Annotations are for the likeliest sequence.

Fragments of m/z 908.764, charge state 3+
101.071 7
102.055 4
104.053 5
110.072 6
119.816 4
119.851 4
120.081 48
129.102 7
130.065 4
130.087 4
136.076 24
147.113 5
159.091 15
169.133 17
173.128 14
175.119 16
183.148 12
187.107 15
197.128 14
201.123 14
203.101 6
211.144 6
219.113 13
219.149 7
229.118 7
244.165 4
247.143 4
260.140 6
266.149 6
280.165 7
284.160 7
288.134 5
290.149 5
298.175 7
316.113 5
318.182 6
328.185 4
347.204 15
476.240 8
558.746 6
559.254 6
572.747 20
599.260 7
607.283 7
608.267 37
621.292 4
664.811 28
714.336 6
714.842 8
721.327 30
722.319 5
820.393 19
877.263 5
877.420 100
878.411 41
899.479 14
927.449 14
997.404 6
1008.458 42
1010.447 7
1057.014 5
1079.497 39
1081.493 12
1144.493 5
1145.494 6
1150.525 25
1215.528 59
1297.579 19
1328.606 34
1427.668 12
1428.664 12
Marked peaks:
175.12 y1 +R
347.20 y3 +TA
476.24 y4 +E
607.28 y5 +M
721.33 y6 +N
820.39 y7 +V
877.42 y8 +G
1008.46 y9 +M
1079.50 y10 +A
1150.53 y11 +A
1297.58 y12 +F
187.11 b2 +SV
997.40 b9
1144.49 b10 +F
572.75 b10²⁺
1215.53 b11 +A
608.27 b11²⁺
1328.61 b12 +I
664.81 b12²⁺
1427.67 b13 +V
714.34 b13²⁺
599.26 b11-H2O²⁺
201.12 internal-LD-CO
219.11 internal-FA
219.15 internal-VF-CO
229.12 internal-LD
247.14 internal-VF
290.15 internal-FAA
318.18 internal-VFA
328.19 internal-VLD
102.06 imm(E)
104.05 imm(M)
110.07 imm(H)
120.08 imm(F)
714.84 b13²⁺ isotope
1145.49 b10 isotope
1428.66 b13 isotope
Call: SVLDDHTDNFAIVFAAMGVNMETAR (high)
Calculated monoisotopic mass: 2723.2683 Da
Explained intensity: 70%
Organism: Drosophila melanogaster
Residues the ladder does not order: S1-V2, L3-N9, T23-A24

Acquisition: Sample: Drosophila melanogaster. Protease: trypsin. Fragmentation was carried out by HCD, with Q Exactive as the instrument.